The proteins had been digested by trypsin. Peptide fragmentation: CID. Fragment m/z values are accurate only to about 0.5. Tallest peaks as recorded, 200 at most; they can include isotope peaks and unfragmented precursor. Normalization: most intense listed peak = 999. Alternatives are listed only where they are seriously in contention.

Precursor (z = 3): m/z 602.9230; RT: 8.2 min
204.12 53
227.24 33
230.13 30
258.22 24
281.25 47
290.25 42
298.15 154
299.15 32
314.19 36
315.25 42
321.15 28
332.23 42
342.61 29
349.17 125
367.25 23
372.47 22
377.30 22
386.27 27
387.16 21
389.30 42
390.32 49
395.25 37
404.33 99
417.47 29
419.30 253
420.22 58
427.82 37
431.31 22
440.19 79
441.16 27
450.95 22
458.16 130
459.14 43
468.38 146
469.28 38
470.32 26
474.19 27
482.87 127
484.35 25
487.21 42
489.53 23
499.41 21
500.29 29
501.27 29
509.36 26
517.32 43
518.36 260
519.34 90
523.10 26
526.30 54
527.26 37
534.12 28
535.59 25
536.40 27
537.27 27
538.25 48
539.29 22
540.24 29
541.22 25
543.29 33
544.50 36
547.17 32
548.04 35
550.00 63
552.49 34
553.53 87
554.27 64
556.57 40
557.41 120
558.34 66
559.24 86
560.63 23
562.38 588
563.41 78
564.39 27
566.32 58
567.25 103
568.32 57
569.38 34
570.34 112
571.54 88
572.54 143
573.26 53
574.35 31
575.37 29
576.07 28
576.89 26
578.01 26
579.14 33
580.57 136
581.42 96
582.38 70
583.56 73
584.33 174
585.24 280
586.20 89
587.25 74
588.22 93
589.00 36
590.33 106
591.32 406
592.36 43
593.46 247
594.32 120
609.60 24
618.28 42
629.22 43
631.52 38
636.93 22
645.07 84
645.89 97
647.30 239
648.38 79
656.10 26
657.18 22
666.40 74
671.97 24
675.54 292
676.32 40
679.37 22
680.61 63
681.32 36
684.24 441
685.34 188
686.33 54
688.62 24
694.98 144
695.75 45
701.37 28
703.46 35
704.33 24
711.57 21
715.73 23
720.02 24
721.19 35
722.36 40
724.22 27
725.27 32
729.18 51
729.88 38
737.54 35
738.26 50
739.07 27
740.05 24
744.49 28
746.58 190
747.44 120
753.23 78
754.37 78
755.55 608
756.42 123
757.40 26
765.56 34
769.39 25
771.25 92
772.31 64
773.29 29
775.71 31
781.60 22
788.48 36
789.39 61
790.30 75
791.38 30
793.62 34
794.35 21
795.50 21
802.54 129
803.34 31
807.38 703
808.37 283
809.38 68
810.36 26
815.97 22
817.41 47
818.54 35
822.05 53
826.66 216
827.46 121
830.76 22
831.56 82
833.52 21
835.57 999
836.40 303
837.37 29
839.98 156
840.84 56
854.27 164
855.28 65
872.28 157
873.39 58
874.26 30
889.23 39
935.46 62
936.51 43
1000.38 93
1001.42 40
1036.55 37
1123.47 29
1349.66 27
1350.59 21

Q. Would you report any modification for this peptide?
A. Yes (carbamidomethylation on C2, carbamidomethylation on C3 and carbamidomethylation on C9).

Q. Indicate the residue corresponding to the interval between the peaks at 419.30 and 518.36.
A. The interval measures 99.06 and matches valine (V), residue mass 99.07.

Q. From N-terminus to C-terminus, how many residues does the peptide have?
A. Residues: 15.

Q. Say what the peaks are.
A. {"204.12": "y2", "332.23": "y3", "419.30": "y4", "518.36": "y5", "647.30": "y6", "807.38": "y7", "404.33": "y7++", "935.46": "y8", "468.38": "y8++", "1036.55": "y9", "562.38": "y10++", "1349.66": "y12", "675.54": "y12++", "755.55": "y13++", "835.57": "y14++", "557.41": "y14+++", "298.15": "b2", "458.16": "b3", "684.24": "b5", "771.25": "b6", "872.28": "b7", "1000.38": "b8", "694.98": "b11++", "802.54": "b13++", "854.27": "b7-H2O", "420.22": "y4 isotope", "459.14": "b3 isotope", "519.34": "y5 isotope", "648.38": "y6 isotope", "685.34": "b5 isotope", "808.37": "y7 isotope", "855.28": "b7-H2O isotope", "873.39": "b7 isotope", "936.51": "y8 isotope", "1001.42": "b8 isotope", "1350.59": "y12 isotope"}

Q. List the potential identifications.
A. HC(cam)C(cam)PESTKC(cam)EVSQGK
Match confidence: 99%

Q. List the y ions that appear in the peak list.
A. y2, y3, y4, y5, y6, y7, y8, y9, y10, y12, y13 and y14.